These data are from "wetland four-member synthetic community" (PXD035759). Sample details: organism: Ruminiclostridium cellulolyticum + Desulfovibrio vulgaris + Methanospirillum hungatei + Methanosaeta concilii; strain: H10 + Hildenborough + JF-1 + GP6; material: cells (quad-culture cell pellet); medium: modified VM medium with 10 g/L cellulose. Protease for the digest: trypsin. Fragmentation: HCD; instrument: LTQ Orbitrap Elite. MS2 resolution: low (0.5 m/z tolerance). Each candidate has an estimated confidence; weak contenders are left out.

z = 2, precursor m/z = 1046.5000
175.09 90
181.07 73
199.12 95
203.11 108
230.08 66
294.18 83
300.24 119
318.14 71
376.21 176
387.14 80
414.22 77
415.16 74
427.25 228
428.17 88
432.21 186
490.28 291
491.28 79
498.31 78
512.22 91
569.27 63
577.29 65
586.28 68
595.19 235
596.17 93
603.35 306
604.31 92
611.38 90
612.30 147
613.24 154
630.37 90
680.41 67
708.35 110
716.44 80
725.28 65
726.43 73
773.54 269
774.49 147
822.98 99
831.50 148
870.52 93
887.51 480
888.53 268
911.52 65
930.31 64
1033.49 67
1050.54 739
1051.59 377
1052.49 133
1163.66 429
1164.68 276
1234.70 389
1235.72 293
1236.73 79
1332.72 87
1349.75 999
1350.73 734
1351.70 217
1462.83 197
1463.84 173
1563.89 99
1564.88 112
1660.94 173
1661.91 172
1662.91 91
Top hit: SDDNPTIDALYNGILNSNR - 99%
Elemental formula: C87H138N26O34
Error: -0.7 ppm
Cleavages seen: 15 of 18
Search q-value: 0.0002
Source protein: Hydrogenase, Fe-only (Ccel_2303, B8I4Y6)
Precursor neutral mass: 2090.985 Da
Stretches of unproven order: S1-D2, S17-R19
Assigned peaks:
175.09 a2 or y1
203.11 b2
300.24 b3-H2O
318.14 b3
376.21 y3
414.22 b4-H2O
432.21 b4
490.28 y4
491.28 y4 iso1
512.22 b5-NH3
586.28 y5-NH3
603.35 y5
604.31 y5 iso1
612.30 b6-H2O
613.24 b6-NH3
630.37 b6
716.44 y6
725.28 b7-H2O
726.43 b7-NH3
773.54 y7
774.49 y7 iso1
870.52 y8-NH3
887.51 y8
888.53 y8 iso1
911.52 b9-H2O
1033.49 y9-NH3
1050.54 y9
1051.59 y9 iso1
1163.66 y10
1164.68 y10 iso1
1234.70 y11
1235.72 y11 iso1
1332.72 y12-NH3
1349.75 y12
1350.73 y12 iso1
1462.83 y13
1463.84 y13 iso1
1563.89 y14
1564.88 y14 iso1
1660.94 y15
1661.91 y15 iso1